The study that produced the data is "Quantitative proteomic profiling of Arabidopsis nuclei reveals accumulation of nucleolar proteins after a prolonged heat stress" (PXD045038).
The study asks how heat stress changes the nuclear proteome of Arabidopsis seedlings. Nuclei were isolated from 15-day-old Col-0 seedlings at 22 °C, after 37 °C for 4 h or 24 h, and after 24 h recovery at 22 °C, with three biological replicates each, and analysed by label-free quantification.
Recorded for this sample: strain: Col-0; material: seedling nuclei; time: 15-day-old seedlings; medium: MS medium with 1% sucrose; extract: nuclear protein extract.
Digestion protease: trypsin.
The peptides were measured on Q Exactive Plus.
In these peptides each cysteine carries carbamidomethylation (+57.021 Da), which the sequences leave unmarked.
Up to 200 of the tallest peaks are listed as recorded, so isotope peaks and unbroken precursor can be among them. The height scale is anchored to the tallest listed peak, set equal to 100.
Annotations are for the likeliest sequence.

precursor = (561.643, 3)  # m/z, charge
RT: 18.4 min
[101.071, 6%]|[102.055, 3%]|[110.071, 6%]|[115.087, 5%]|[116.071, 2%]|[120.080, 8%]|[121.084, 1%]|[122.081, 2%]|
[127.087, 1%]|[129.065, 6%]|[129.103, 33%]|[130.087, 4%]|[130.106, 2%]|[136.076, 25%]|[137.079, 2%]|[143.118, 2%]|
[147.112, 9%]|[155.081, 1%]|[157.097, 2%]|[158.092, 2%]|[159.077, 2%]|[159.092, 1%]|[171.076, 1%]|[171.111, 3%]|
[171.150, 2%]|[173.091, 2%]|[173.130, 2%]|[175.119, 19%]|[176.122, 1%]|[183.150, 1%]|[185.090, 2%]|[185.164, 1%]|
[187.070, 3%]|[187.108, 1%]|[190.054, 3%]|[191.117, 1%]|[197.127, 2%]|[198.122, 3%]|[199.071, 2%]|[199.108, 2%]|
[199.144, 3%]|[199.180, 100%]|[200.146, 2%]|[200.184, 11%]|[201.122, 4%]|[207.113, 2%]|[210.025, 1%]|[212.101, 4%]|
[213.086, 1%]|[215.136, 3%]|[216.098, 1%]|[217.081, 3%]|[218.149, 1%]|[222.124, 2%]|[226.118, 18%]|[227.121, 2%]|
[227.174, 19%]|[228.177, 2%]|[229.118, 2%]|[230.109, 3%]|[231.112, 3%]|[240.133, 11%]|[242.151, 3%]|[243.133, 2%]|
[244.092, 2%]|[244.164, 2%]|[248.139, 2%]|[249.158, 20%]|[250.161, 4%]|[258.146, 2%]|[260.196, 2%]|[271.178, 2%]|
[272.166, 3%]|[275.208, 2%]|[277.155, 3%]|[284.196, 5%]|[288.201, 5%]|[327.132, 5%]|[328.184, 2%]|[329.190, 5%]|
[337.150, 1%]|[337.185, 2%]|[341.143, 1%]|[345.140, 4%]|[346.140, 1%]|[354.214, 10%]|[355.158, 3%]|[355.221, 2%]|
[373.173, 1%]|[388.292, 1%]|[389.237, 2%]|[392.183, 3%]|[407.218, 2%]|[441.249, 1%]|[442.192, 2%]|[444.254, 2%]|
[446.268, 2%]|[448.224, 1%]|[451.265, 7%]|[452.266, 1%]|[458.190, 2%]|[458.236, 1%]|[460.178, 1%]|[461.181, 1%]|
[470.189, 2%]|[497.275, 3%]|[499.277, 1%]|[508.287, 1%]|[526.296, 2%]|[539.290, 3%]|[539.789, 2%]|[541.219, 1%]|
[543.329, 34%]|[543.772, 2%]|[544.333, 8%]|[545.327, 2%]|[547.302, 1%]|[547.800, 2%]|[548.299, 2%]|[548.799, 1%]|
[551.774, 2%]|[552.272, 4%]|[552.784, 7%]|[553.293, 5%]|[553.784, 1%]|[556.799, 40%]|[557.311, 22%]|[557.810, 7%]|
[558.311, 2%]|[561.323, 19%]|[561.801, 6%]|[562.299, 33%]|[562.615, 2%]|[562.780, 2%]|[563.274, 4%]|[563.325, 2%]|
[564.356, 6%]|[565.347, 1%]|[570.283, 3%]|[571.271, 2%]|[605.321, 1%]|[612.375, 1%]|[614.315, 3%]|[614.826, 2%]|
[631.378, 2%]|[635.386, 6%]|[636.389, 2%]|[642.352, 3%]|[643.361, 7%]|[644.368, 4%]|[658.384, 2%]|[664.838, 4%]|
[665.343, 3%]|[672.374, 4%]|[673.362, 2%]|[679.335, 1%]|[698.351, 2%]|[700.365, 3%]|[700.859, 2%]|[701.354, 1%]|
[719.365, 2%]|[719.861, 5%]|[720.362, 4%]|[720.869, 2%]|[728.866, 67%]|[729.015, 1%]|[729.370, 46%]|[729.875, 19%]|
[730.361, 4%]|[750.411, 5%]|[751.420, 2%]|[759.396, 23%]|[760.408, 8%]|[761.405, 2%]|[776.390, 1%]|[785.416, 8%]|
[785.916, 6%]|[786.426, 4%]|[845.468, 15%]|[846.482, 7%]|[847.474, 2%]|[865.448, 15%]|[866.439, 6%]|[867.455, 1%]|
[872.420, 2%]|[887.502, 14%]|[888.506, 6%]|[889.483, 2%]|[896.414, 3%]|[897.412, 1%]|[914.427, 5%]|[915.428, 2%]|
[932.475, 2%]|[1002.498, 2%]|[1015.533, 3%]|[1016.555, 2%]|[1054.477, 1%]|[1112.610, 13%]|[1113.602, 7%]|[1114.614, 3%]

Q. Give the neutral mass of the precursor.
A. Multiplying (m/z − 1.00728) by 3 gives a neutral mass of 1681.907 Da.

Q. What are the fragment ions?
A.
  199.180 a2
  728.866 y14++
  729.370 y14++ isotope
  556.799 y10++
  543.329 y5
  759.396 y7
  729.875 y14++ 2nd isotope
  227.174 b2
  175.119 y1
  226.118 internal PQ
  887.502 y8
  1112.610 y10
  200.184 a2 isotope
  354.214 internal PQK
  544.333 y5 isotope
  785.416 y15++
  129.065 internal GA
  888.506 y8 isotope
  785.916 y15++ isotope
  101.071 imm. Q
  719.861 y14-H2O++
  288.201 y2
  553.293 b6-H2O
  284.196 b3
  720.362 y14-H2O++ isotope
  664.838 y12++
  345.140 internal GATD
  672.374 y6
  1015.533 y9
  102.055 imm. E
  198.122 internal PQ-CO
  217.081 internal TD
  700.365 y13++
  570.283 internal PQKSE
  665.343 y12++ isotope
  614.315 y11++
  171.111 internal IG
  215.136 internal TI
  242.151 internal IGA
  272.166 y5++
  497.275 b10-H2O++
  228.177 b2 isotope
  526.296 y5-NH3
  185.090 internal DP-CO
  442.192 internal TDPQ
  271.178 y2-NH3
  548.299 y10-NH3++
  159.077 internal GT
  227.121 internal PQ isotope
  197.127 internal TI-H2O
  698.351 b14++
  143.118 internal IG-CO
  720.869 y14-H2O++ 2nd isotope
  158.092 y1-NH3
  446.268 y4
  444.254 y8++
  199.071 internal TD-H2O
  547.800 y10-H2O++
  173.091 internal AT
  508.287 y9++
  499.277 y9-H2O++
  155.081 internal PG
  341.143 internal DPQ
  176.122 y1 isotope
  127.087 internal PG-CO
  548.799 y10-NH3++ isotope
  213.086 internal DP
  605.321 y11-H2O++

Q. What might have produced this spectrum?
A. LIGATDPQKSEPGTIR
Estimated probability: 0.99
Another precursor seems to contribute: EKDDALYLR (2+, m/z 561.79): b2 258.146, b3 373.173, y3 451.265, y5 635.386, y6 750.411